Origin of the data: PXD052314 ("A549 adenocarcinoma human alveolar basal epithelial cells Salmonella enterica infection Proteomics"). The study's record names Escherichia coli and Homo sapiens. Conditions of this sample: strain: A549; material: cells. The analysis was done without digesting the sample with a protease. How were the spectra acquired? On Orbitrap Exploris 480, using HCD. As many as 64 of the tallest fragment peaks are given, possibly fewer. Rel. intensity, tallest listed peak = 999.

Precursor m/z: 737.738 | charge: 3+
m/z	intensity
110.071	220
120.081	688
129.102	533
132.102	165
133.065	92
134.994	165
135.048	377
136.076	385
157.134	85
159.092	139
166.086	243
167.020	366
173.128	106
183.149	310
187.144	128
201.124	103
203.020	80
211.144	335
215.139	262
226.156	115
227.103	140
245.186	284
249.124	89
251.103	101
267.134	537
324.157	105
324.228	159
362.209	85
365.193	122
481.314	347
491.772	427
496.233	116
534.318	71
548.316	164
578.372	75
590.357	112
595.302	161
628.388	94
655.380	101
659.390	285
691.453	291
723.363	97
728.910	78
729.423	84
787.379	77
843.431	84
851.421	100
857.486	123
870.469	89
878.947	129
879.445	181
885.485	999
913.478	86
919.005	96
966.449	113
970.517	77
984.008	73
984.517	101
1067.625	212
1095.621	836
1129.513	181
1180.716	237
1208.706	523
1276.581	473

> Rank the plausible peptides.
LNHMVQQDYFPKALAPLLL
Estimated probability: 99%

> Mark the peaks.
y_1 +L (132.102); y_2 +L (245.186); b_3 +LNH (365.193); b_4 +M (496.233); b_5 +V (595.302); b_6 +Q (723.363); b_7 +Q (851.421); b_8 +D (966.449); b_9 +Y (1129.513); b_10 +F (1276.581); b_14++ (843.431); b_15++ +A (878.947); b_17++ +PL (984.008); int PLL (324.228); int PKALA (481.314); immonium H (110.071); immonium F (120.081); immonium Y (136.076); b_15++ 13C (879.445); b_17++ 13C (984.517)

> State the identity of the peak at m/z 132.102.
Identity of m/z 132.102: y_1 - the last residue (L), charge 1+.

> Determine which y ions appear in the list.
y1 and y2.